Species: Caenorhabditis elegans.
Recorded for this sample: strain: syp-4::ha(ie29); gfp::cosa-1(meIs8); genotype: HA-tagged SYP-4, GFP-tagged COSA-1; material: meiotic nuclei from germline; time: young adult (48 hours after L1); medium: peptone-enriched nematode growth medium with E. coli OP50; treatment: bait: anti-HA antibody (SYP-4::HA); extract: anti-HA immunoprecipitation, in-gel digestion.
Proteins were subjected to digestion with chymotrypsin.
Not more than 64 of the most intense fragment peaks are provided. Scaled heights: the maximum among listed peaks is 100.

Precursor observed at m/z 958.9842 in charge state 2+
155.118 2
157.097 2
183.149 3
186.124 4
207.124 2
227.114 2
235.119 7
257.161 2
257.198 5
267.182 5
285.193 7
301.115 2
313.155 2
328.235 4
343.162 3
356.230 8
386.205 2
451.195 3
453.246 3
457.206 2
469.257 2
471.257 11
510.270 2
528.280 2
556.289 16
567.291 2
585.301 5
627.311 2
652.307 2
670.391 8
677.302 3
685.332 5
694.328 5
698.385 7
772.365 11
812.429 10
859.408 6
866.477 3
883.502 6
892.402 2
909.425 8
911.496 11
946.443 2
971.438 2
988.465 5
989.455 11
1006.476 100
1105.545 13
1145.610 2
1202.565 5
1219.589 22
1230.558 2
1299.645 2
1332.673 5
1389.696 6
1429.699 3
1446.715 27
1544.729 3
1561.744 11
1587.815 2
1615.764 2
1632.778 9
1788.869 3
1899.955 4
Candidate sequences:
  KGVADGGINVPHSESRFF, probability 0.99
Cleavages seen: 16 of 17 | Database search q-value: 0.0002 | Precursor neutral mass: 1915.954 Da | Peptide ends: one end was not made by the enzyme | Residues whose order the peaks leave open: none
Ions assigned:
155.118 2 n/a
157.097 2 internal GV
183.149 3 n/a
186.124 4 b2
207.124 2 internal PH-CO
227.114 2 n/a
235.119 7 internal PH
257.161 2 n/a
257.198 5 a3
267.182 5 b3-H2O
285.193 7 b3
301.115 2 internal ADGG
313.155 2 y2
328.235 4 a4
343.162 3 internal GVAD
356.230 8 b4
386.205 2 n/a
451.195 3 internal PHSE
453.246 3 b5-H2O
457.206 2 n/a
469.257 2 y3
471.257 11 b5
510.270 2 b6-H2O
528.280 2 b6
556.289 16 y4
567.291 2 b7-H2O
585.301 5 b7
627.311 2 n/a
652.307 2 n/a
670.391 8 a8
677.302 3 n/a
685.332 5 y5
694.328 5 internal PHSESR
698.385 7 b8
772.365 11 y6
812.429 10 b9
859.408 6 n/a
866.477 3 n/a
883.502 6 a10
892.402 2 y7-NH3
909.425 8 y7
911.496 11 b10
946.443 2 n/a
971.438 2 n/a
988.465 5 y8-H2O
989.455 11 y8-NH3
1006.476 100 y8
1105.545 13 y9
1145.610 2 b12
1202.565 5 y10-NH3
1219.589 22 y10
1230.558 2 n/a
1299.645 2 n/a
1332.673 5 y11
1389.696 6 y12
1429.699 3 y13-NH3
1446.715 27 y13
1544.729 3 y14-NH3
1561.744 11 y14
1587.815 2 n/a
1615.764 2 y15-NH3
1632.778 9 y15
1788.869 3 y17
1899.955 4 n/a